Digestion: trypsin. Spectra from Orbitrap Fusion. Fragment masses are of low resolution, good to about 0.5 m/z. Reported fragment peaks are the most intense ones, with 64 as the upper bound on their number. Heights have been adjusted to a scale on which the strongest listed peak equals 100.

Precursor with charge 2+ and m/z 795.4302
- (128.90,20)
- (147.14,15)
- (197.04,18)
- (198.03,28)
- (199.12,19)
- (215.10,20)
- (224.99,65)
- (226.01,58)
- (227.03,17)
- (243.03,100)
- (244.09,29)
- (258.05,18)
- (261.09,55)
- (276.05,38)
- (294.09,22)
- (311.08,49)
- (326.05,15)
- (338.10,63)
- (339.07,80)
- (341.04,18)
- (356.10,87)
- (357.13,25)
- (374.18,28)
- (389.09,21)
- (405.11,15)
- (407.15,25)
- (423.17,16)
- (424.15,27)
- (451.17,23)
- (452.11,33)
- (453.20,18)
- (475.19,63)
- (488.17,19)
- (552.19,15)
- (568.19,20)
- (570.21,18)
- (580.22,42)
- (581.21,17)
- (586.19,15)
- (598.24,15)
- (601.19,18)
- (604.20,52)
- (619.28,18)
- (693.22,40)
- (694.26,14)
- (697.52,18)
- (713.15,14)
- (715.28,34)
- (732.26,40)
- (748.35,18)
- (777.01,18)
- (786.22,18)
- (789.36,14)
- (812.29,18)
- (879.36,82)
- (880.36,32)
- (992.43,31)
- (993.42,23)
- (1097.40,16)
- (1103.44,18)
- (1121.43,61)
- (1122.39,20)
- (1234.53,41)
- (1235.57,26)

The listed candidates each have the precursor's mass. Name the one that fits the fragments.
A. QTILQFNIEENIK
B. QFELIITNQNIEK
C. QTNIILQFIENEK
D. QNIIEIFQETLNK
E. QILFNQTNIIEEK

Option: D; peptide: QNIIEIFQETLNK. Matched b and y ion counts: 3 for A, 5 for B, 3 for C, 13 for D and 6 for E.

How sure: 99%
Identified fragments:
ion	m/z
y1	147.14
a2	215.10
b2-H2O	224.99
b2	243.03
y2	261.09
b3-H2O	338.10
b3-NH3	339.07
b3	356.10
y3	374.18
b4-H2O	451.17
b4-NH3	452.11
y4	475.19
a5	570.21
b5-H2O	580.22
y5-H2O	586.19
b5	598.24
y5	604.20
y6	732.26
precursor-H2O²⁺	786.22
y7	879.36
y7 13C	880.36
y8	992.43
y8 13C	993.42
b9-H2O	1097.40
y9-H2O	1103.44
y9	1121.43
y9 13C	1122.39
y10	1234.53
y10 13C	1235.57